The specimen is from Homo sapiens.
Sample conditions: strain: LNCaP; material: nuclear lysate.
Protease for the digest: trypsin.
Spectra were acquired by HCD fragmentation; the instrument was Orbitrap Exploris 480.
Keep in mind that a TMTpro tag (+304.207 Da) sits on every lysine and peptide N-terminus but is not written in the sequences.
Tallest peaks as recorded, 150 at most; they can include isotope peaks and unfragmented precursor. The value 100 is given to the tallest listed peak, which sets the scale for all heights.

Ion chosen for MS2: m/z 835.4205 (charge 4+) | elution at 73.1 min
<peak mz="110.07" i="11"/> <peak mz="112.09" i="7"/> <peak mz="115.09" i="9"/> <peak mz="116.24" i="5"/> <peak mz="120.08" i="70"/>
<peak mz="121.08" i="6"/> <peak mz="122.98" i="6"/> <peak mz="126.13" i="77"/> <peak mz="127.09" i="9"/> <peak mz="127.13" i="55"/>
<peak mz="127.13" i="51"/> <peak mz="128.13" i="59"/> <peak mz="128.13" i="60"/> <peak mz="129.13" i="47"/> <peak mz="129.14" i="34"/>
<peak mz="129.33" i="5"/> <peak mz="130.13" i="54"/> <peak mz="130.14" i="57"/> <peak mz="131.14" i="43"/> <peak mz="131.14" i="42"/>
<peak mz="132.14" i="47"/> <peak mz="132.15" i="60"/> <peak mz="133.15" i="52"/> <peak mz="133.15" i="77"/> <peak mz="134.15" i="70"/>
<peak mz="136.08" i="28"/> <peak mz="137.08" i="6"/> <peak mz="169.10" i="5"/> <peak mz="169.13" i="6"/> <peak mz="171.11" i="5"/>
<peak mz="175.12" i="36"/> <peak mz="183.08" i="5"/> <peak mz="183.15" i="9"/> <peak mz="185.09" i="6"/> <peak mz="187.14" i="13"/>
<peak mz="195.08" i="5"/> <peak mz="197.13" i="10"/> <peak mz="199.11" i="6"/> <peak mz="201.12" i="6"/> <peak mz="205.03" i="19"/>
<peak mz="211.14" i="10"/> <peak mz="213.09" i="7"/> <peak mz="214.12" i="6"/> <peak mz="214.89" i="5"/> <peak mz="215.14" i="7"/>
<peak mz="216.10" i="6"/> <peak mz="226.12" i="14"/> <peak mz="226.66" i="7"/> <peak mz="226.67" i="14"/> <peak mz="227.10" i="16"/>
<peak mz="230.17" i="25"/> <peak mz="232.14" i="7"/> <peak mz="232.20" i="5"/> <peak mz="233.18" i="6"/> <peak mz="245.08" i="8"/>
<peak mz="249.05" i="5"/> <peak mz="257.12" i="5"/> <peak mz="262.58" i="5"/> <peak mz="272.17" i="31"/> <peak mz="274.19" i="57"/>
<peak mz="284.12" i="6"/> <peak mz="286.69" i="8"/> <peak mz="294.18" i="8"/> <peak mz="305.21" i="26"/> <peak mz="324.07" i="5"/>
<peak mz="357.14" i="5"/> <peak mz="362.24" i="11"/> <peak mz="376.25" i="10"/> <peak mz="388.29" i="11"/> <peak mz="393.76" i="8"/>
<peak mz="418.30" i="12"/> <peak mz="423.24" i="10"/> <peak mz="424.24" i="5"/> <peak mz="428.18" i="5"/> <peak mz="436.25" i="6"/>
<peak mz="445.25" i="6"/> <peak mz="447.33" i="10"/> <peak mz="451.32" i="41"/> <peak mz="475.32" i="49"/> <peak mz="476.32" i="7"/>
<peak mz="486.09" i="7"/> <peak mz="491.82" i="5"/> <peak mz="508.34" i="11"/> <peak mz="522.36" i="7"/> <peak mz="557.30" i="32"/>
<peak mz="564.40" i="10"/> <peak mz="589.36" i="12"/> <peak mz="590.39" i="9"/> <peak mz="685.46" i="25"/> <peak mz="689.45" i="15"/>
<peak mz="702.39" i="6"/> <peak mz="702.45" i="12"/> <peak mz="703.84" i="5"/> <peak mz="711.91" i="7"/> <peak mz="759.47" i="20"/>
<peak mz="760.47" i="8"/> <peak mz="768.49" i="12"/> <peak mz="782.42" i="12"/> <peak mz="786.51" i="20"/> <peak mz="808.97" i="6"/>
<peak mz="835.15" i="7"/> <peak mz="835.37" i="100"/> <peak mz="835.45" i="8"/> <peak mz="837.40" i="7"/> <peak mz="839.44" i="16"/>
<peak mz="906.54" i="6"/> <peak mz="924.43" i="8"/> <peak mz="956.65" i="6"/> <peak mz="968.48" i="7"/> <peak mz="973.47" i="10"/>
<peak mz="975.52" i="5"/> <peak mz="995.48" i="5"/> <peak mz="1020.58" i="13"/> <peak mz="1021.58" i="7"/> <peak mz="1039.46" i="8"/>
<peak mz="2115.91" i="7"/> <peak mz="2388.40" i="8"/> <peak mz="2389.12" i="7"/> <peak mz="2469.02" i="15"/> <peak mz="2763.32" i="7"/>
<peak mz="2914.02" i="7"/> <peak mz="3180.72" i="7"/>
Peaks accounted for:
y1: 175.12
y2: 274.19
y5: 557.30
y7: 782.42
y8: 839.44
y9: 968.48
b1: 362.24
b2: 475.32
b4: 685.46
b5: 786.51
b5-H2O: 768.49
a2: 447.33
int EGP: 284.12
imm(R-NH3): 112.09
imm(F): 120.08
tag ion: 305.21
reporter ion: 126.13
reporter ion: 127.13
reporter ion: 127.13
reporter ion: 128.13
reporter ion: 128.13
reporter ion: 129.13
reporter ion: 129.14
reporter ion: 130.13
reporter ion: 130.14
reporter ion: 131.14
reporter ion: 131.14
reporter ion: 132.14
reporter ion: 132.15
reporter ion: 133.15
reporter ion: 133.15
reporter ion: 134.15
imm(F) iso1: 121.08
b2 iso1: 476.32
Peptide call: GLPITITESDIREMM[Oxidation]ESFEGPQPADVR
Confidence: low
Alternatives: GLPITITESDIREM[Oxidation]MESFEGPQPADVR, low
The fragments leave the site open.
Source protein: RNA-binding protein 5 (RBM5, P52756)
Residues: 104-130